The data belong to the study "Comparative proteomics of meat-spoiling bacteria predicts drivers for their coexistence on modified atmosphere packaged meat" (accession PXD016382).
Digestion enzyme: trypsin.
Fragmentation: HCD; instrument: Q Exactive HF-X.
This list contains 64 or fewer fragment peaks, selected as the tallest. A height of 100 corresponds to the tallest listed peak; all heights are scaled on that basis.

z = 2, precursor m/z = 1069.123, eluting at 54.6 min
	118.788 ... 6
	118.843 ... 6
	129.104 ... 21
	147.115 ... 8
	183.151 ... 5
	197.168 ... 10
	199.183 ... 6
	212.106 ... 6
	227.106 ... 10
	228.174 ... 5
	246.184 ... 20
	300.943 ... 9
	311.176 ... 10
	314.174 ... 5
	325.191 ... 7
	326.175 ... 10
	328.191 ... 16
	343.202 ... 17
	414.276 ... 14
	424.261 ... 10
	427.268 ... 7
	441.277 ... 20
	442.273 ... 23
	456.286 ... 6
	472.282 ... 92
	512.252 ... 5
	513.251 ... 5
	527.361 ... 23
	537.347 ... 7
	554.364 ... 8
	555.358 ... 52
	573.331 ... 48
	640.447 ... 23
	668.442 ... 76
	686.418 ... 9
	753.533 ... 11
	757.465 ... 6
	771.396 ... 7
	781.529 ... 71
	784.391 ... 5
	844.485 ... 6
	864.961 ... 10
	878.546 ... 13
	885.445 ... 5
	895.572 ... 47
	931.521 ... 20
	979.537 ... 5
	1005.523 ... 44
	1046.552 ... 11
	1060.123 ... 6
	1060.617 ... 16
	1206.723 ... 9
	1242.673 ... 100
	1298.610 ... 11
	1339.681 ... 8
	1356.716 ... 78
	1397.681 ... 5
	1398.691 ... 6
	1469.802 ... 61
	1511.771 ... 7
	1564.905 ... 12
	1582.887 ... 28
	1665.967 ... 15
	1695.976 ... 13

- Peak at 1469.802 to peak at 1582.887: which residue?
  The residue matching the gap of 113.085 is leucine or isoleucine (L/I), residue mass 113.084.

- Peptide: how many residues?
  20 residues.

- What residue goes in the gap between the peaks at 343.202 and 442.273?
  A residue mass of 99.068, that of valine (V), matches the observed gap of 99.071.

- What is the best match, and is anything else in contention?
  KVDVLIINPVDSSAITPEVK [99%]

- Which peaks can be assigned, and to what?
  1242.673,y12
472.282,y4
1356.716,y13
668.442,b6
781.529,b7
1469.802,y14
555.358,b5
573.331,y5
895.572,b8
1582.887,y15
442.273,b4
640.447,a6
527.361,a5
129.104,y1-H2O
441.277,internal-DVLI
246.184,y2
931.521,y9
343.202,b3
1060.617,precursor-NH3++
328.191,internal-DVL
1665.967,b16
414.276,a4
1695.976,y16
878.546,b8-NH3
1564.905,b15
753.533,a7
1046.552,y10
326.175,b3-NH3
311.176,internal-NPV
424.261,b4-H2O
227.106,internal-PE
1206.723,b11
686.418,y6
147.115,y1
1339.681,y13-NH3
325.191,b3-H2O
537.347,b5-H2O
212.106,internal-NP
1060.123,precursor-H2O++
844.485,y8
228.174,b2
314.174,internal-VDV

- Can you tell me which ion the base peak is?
  Peak at m/z 1242.673, assigned y12: the last 12 residues (PVDSSAITPEVK), charge 1+.